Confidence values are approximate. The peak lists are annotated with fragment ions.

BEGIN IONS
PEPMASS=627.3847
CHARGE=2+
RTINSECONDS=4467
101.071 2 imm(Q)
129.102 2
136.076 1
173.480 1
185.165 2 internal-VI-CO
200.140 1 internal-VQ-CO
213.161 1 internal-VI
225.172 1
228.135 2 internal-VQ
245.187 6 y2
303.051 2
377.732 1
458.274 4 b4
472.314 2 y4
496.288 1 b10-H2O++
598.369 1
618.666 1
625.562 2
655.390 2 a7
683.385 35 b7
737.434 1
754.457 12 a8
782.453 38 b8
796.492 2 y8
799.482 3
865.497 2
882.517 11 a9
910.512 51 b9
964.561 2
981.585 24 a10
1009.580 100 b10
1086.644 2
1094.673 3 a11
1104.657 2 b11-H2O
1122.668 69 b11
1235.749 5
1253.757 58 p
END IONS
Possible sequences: {"RLSTPAGVQVIL": "very strong"}
PTMs: none; Elemental formula: C56H100N16O16; Calculated mass: 1252.7503 Da; Precursor mass error: +3.6 ppm; Matched intensity: 94%; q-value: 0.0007; Protein: Large ribosomal subunit protein bL34m (MRPL34, Q9BQ48); Protein positions: 69-80; Species: Homo sapiens; Order taken from the database: R1-T4, P5-G7

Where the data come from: Organism of origin: Homo sapiens. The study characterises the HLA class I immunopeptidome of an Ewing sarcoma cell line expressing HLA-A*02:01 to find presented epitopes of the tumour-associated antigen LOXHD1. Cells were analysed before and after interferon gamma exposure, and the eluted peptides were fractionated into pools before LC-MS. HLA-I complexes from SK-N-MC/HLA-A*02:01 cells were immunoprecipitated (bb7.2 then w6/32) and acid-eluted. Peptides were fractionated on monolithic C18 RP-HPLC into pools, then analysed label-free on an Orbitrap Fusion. Experimental condition: run type: fraction series; strain: SK-N-MC expressing HLA-A*02:01; material: cells; health: Ewing sarcoma; treatment: untreated; extract: HLA class I peptides (bb7.2 immunoprecipitation); fraction: 6. Protease digestion: not performed. Which instrument? Orbitrap Fusion.